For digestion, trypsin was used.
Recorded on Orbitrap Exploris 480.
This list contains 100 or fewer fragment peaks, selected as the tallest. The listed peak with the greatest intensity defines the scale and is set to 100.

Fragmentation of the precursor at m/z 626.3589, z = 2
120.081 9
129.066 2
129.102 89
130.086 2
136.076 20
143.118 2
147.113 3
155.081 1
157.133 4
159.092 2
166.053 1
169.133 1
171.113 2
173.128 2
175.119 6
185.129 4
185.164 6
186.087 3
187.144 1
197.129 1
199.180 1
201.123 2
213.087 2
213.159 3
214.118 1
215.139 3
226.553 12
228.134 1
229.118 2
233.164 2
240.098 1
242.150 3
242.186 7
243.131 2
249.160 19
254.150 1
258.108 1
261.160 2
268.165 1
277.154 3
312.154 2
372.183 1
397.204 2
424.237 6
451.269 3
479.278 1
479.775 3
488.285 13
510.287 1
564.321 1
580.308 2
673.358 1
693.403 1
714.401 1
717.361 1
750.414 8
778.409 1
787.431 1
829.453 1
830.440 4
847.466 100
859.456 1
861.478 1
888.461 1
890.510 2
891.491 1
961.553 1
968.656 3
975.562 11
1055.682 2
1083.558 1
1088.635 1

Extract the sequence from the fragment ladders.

The 2+ precursor ion, m/z 626.3589, has neutral mass 1250.703 Da.

y series | from C-terminus | start H2O + H+ (19.018):
y1 175.119: +156.101 = R
y3 451.269: +276.150 = possibly L/I + Y (order not shown)
y4 580.308: +129.039 = E
y6 750.414: +170.106 = possibly A + V, or G + L/I (order not shown)
y7 847.466: +97.052 = P
y8 975.562: +128.096 = K
y9 1088.635: +113.073 = L/I
Delta mass, final y ion to intact peptide (MH+): 163.08 = Y

The steps fix YLKP[170.106]E[276.150]R, where a mass stands for residues that they leave open. L is written for L/I.

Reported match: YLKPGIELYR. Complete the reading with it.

Gap 170.106 -> GI (170.106)
Gap 276.150 -> LY (276.147)
Calculated mass 1250.702 Da; observed 1250.703 Da.

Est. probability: 0.99
Identified fragments:
y1: 175.119
y3: 451.269
y4: 580.308
y6: 750.414
y7: 847.466
y7^2: 424.237
y8: 975.562
y8^2: 488.285
y9: 1088.635
b2: 277.154
y7-H2O: 829.453
y7-NH3: 830.440
y8-H2O^2: 479.278
y8-NH3^2: 479.775
a2: 249.160
GI-CO internal: 143.118
PG internal: 155.081
GI internal: 171.113
LK internal: 242.186
PGI internal: 268.165
PGIELY internal: 673.358
immonium Y: 136.076